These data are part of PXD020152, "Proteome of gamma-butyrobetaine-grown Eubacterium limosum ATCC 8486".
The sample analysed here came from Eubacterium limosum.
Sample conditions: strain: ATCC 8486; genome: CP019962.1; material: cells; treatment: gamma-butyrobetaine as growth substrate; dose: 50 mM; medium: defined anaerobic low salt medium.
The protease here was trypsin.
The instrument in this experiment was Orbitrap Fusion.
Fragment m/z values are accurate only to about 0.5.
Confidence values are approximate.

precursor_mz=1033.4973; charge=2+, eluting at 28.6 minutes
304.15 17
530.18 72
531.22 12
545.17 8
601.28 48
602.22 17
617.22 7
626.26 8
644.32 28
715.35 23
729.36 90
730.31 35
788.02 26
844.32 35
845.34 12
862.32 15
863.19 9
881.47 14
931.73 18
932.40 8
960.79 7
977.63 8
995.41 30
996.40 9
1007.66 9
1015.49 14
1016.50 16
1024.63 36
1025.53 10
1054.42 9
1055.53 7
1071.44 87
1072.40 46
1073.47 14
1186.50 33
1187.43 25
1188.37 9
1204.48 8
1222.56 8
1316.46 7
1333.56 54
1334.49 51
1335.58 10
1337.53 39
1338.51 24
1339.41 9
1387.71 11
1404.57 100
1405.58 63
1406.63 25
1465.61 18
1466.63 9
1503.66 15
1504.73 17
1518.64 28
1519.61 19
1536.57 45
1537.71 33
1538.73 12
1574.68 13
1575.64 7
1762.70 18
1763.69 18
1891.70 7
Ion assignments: 304.15: y2 +ER, 530.18: y4 +PE, 601.28: y5 +A, 729.36: y6 +K, 844.32: y7 +D, 1071.44: y9 +NI, 1186.50: y10 +D, 1333.56: y11 +F, 1404.57: y12 +A, 1503.66: y13 +V, 1574.68: y14 +A, 788.02: y14^2+, 931.73: y17^2+ +TGE, 995.41: b10, 1222.56: b12 +NI, 1337.53: b13 +D, 1465.61: b14 +K, 1536.57: b15 +A, 1762.70: b17 +PE, 1891.70: b18 +E, 1054.42: y9-NH3, 1316.46: y11-NH3, 545.17: b6-H2O, 644.32: b7-H2O, 715.35: b8-H2O, 862.32: b9-H2O, 1204.48: b12-H2O, 1518.64: b15-H2O, 1024.63: precursor-H2O^2+, 531.22: y4 iso1, 602.22: y5 iso1, 730.31: y6 iso1, 845.34: y7 iso1, 863.19: b9-H2O iso1, 996.40: b10 iso1, 1055.53: y9-NH3 iso1, 1072.40: y9 iso1, 1187.43: y10 iso1, 1334.49: y11 iso1, 1338.51: b13 iso1, 1405.58: y12 iso1, 1466.63: b14 iso1, 1504.73: y13 iso1, 1537.71: b15 iso1, 1575.64: y14 iso1, 1763.69: b17 iso1
Sequences that fit:
1. FGTGEAVAFDNIDKAPEER | 99%
Mods: none; Chemical formula: C90H136N24O32; Calculated mass: 2064.9752 Da; Share of listed intensity explained: 86%; Precursor neutral mass: 2064.980 Da; Stretches of unproven order: F1-G2, T3-E5, N11-I12, P16-E17